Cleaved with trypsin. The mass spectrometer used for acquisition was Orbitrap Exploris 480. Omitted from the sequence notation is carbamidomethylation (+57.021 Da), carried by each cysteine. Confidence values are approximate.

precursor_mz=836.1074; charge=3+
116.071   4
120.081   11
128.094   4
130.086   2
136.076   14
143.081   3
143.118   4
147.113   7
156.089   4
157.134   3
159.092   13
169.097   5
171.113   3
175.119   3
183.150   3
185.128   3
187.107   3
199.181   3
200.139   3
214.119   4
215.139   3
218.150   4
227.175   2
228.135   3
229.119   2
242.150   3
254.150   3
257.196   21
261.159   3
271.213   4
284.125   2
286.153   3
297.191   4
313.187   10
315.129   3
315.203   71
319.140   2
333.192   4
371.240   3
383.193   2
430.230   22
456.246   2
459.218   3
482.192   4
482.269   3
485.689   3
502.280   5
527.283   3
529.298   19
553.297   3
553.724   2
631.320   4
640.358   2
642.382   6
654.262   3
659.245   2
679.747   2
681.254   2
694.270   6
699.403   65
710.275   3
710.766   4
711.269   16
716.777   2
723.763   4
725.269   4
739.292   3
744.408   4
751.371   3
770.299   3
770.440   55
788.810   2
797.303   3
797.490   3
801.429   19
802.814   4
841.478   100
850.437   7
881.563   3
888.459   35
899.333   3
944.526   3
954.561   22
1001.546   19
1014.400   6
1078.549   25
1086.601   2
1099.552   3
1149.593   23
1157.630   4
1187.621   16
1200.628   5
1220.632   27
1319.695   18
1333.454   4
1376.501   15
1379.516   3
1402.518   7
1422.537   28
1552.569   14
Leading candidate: NIAHISDVIDAAVWLSGIEMPVR
How sure: 99%
Close rivals: none
Modifications: none
Error: -1.8 ppm
Explained intensity: 25%
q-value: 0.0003
Observed mass: 2505.300 Da
Explained peaks: 888.459 = y8, 1220.632 = b12, 1078.549 = b10, 1149.593 = b11, 801.429 = y7, 1001.546 = y9, 1319.695 = b13, 1187.621 = y10, 159.092 = immonium W, 850.437 = b8, 502.280 = y4, 744.408 = y6, 631.320 = y5, 175.119 = y1, 228.135 = b2, 242.150 = int. AAV, 751.371 = b7, 371.240 = y3, 200.139 = a2, 482.269 = b9^2